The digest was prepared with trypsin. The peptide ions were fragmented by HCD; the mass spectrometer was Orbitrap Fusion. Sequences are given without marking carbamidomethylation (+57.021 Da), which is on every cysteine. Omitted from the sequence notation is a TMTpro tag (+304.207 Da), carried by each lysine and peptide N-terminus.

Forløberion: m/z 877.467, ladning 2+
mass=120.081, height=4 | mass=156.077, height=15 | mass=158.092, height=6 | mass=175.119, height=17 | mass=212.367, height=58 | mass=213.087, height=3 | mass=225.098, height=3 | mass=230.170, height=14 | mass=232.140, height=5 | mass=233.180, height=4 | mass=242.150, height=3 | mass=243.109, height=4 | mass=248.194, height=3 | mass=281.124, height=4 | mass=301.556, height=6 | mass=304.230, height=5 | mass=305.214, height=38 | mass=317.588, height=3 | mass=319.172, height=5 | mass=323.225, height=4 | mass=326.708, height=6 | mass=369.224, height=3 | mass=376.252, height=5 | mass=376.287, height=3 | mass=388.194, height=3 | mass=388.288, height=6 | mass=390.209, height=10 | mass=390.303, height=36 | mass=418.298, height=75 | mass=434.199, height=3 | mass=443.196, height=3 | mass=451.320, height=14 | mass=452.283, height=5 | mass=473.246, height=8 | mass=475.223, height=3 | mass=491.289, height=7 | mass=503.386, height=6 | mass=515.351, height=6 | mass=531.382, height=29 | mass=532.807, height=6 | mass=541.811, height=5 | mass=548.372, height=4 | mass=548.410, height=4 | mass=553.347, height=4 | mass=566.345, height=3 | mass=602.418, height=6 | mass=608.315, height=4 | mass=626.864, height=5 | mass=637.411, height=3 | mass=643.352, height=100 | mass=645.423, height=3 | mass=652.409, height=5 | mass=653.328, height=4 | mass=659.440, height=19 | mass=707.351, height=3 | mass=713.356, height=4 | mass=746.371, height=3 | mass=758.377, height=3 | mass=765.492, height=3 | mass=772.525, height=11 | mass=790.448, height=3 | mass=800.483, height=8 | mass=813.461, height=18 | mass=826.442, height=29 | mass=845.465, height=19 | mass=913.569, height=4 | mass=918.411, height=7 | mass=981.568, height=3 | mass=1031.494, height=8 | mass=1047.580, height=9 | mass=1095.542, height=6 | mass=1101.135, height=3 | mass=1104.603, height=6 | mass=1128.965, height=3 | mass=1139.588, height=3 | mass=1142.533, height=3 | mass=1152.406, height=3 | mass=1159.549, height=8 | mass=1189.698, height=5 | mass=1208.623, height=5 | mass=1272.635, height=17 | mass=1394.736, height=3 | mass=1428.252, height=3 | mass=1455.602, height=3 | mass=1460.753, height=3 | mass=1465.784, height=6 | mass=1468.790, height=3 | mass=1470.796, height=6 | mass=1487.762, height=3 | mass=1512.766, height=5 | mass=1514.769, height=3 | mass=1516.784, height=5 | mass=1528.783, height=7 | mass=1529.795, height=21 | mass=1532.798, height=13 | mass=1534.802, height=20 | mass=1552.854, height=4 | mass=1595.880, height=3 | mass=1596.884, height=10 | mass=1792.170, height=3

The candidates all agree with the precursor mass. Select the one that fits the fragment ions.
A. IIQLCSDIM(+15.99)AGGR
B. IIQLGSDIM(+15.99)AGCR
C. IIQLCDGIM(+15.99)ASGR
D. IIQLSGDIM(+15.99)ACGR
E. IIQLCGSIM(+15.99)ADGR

C, sequence IIQLCDGIM(+15.99)ASGR. Per candidate, the matched b and y ions number 8 for A, 5 for B, 11 for C, 6 for D and 7 for E.

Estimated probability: 99%
Marked peaks:
m/z 175.119: y1+
m/z 232.140: y2+
m/z 319.172: y3+
m/z 390.209: y4+
m/z 707.351: y7+
m/z 418.298: b1+
m/z 531.382: b2+
m/z 659.440: b3+
m/z 772.525: b4+
m/z 1047.580: b6+
m/z 1104.603: b7+
m/z 158.092: y1-NH3+
m/z 473.246: y5-CH4SO+
m/z 643.352: y7-CH4SO+
m/z 758.377: y8-CH4SO+
m/z 918.411: y9-CH4SO+
m/z 1031.494: y10-CH4SO+
m/z 1159.549: y11-CH4SO+
m/z 1272.635: y12-CH4SO+
m/z 390.303: a1+
m/z 503.386: a2+
m/z 845.465: precursor-CH4SO++
m/z 305.214: whole tag